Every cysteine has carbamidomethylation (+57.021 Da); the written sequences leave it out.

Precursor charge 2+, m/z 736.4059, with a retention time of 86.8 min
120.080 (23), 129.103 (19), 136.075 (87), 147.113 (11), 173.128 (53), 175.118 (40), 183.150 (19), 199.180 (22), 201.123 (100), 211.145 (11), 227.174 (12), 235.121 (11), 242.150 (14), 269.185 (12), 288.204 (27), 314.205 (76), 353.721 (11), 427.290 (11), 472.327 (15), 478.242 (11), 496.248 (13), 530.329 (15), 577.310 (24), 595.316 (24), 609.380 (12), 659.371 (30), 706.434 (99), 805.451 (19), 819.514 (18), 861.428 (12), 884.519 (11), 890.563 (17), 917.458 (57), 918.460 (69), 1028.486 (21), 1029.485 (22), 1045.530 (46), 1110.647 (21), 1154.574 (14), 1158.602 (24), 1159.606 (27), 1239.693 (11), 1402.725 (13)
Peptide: SLLLQGSNEIELR (confident)
PTMs: none; Elemental formula: C63H110N18O22; Error: -4.7 ppm; Matched intensity: 50%; From protein: Collagen alpha-1(I) chain (Col1a1, P02454); Protein positions: 1376-1388; Taxon: Rattus norvegicus; Measured neutral mass: 1470.797 Da; Order not fixed by the main ion series: S1-L2, G6-N8, I10-E11
Peak labels: 175.118 y1 +R; 288.204 y2 +L; 530.329 y4 +IE; 659.371 y5 +E; 917.458 y8 +GSN; 1045.530 y9 +Q; 1158.602 y10 +L; 201.123 b2 +SL; 314.205 b3 +L; 427.290 b4 +L; 1028.486 y9-NH3; 173.128 a2; 199.180 int(LL-CO); 227.174 int(LL); 242.150 int(LQ); 1029.485 y9-NH3 13C; 1159.606 y10 13C

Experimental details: The sample was sourced from Rattus norvegicus. The sample: material: neonatal cardiomyocyte and sympathetic neuron co-culture cells; treatment: co-culture with sympathetic stellate neurons. Protease used: trypsin. The instrument in this experiment was Q Exactive.